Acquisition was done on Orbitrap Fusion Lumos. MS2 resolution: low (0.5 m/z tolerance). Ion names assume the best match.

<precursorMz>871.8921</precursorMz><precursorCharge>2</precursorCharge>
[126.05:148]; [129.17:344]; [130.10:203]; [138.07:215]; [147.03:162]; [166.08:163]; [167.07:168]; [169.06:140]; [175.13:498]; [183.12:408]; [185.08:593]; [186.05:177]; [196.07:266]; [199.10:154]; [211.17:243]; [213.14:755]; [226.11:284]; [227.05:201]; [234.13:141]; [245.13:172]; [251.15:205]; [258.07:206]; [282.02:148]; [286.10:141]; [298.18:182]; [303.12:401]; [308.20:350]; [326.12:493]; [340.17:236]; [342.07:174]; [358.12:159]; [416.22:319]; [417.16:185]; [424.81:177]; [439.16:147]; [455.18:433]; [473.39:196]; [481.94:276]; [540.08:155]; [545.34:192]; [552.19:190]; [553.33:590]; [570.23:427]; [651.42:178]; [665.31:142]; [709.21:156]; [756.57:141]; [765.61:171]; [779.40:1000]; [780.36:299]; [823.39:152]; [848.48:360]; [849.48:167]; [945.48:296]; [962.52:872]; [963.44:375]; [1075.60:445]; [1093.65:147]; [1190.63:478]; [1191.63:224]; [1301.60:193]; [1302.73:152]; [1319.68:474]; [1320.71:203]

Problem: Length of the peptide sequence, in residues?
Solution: Length: 14 residues.

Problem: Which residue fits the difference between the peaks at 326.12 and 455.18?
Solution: Observed 129.06, residue mass 129.04, matched to glutamate (E).

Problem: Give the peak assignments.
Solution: 175.13: y1; 303.12: y2; 416.22: y3; 553.33: y4; 779.40: y6; 709.21: y11^2; 213.14: b2; 326.12: b3; 455.18: b4; 570.23: b5; 286.10: y2-NH3; 848.48: y7-H3PO4; 424.81: y7-H3PO4^2; 962.52: y8-H3PO4; 481.94: y8-H3PO4^2; 1075.60: y9-H3PO4; 1190.63: y10-H3PO4; 1319.68: y11-H3PO4; 196.07: b2-NH3; 308.20: b3-H2O; 552.19: b5-H2O; 185.08: a2; 298.18: a3; 665.31: b6-H2O or y5-NH3; 765.61: y13-H3PO4^2 or y12^2; 823.39: p-H3PO4^2; 849.48: y7-H3PO4 13C; 1191.63: y10-H3PO4 13C; 1320.71: y11-H3PO4 13C

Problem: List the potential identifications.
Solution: DPIEDINS(+79.97)PEHIQR
Est. probability: 99%

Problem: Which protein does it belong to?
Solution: Gamma-aminobutyric acid type B receptor subunit 2 (Gabbr2, Q80T41), residues 876 to 889.

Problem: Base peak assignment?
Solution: That's y6 at m/z 779.40, in other words the last 6 residues (PEHIQR), charge 1+.

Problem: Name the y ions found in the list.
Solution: y1, y2, y3, y4, y6 and y11.